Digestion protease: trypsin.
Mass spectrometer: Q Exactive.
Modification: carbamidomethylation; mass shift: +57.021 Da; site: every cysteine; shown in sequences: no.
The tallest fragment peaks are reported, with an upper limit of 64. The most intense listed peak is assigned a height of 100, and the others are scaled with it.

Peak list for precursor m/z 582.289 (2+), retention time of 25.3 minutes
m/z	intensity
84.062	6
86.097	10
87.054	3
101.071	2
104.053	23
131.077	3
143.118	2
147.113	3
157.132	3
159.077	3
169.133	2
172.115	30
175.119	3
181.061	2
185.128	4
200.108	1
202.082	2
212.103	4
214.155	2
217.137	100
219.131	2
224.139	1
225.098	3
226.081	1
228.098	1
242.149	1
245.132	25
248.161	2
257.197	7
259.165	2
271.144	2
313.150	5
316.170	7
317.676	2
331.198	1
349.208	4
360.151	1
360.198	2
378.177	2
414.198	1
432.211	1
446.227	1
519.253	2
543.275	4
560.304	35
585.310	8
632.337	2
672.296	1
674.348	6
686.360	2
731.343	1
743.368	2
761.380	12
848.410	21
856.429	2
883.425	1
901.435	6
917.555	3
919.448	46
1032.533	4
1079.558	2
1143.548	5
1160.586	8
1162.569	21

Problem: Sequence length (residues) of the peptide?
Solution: Its length is 11 residues.

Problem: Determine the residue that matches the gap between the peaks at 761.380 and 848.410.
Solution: The difference is 87.030, which corresponds to serine (S), residue mass 87.032.

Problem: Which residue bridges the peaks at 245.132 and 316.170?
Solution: The gap equals 71.038 and corresponds to alanine (A), which has a residue mass of 71.037.

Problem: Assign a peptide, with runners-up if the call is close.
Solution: MLASSNPNTTK
Confidence: 99%
Alternative assignments: none found

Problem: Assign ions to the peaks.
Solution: 86.097 L/I immonium, 87.054 N immonium, 104.053 M immonium, 147.113 y1, 157.132 internal LA-CO, 159.077 internal AS, 185.128 internal LA, 202.082 internal SN, 212.103 internal NP, 217.137 a2, 245.132 b2, 248.161 y2, 313.150 internal PNT, 316.170 b3, 331.198 y3-H2O, 349.208 y3, 360.151 internal ASSN, 414.198 internal PNTT, 446.227 y4-NH3, 543.275 y5-NH3, 560.304 y5, 674.348 y6, 743.368 y7-H2O, 761.380 y7, 848.410 y8, 901.435 y9-H2O, 919.448 y9, 1032.533 y10